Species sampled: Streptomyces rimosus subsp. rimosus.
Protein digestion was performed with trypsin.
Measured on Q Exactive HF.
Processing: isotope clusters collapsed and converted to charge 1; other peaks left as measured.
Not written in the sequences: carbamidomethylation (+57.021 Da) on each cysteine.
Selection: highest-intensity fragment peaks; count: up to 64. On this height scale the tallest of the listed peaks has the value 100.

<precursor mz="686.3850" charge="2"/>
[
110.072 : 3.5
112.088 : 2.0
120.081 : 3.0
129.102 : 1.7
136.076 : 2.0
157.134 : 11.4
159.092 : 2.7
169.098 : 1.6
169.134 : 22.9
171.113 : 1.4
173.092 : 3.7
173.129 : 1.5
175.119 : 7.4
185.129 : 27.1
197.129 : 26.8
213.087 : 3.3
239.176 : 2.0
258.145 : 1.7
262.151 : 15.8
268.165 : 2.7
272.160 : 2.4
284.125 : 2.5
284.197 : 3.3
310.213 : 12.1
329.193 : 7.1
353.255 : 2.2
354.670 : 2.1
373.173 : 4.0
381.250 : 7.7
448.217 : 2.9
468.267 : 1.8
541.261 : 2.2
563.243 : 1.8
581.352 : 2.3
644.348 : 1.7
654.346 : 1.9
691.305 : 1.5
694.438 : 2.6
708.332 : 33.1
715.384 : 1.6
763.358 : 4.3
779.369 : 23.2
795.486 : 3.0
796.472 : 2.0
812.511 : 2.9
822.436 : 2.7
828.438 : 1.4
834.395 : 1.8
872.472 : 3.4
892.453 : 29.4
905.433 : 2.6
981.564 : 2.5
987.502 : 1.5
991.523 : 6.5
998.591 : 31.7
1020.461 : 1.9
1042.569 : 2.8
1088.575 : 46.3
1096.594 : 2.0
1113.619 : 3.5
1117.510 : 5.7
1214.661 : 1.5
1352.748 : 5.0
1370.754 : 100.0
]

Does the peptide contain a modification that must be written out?
Modifications to report: none.

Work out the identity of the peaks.
y10	1088.575
y6	708.332
y8	892.453
b2	185.129
int. VP	197.129
y7	779.369
int. VP-CO	169.134
y2	262.151
int. LVP	310.213
a2	157.134
b4	381.250
y1	175.119
y9	991.523
b3	284.197
y4	448.217
a4	353.255
y6²⁺	354.670
Imm-Y	136.076
Imm-R-NH3	112.088
int. AP	169.098
y6-NH3	691.305

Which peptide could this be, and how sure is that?
ALVPVIAPYADSR, 0.99

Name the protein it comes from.
Adenylyl-sulfate kinase (sat/cysC, A0ABY3YXN9), residues 102 to 114.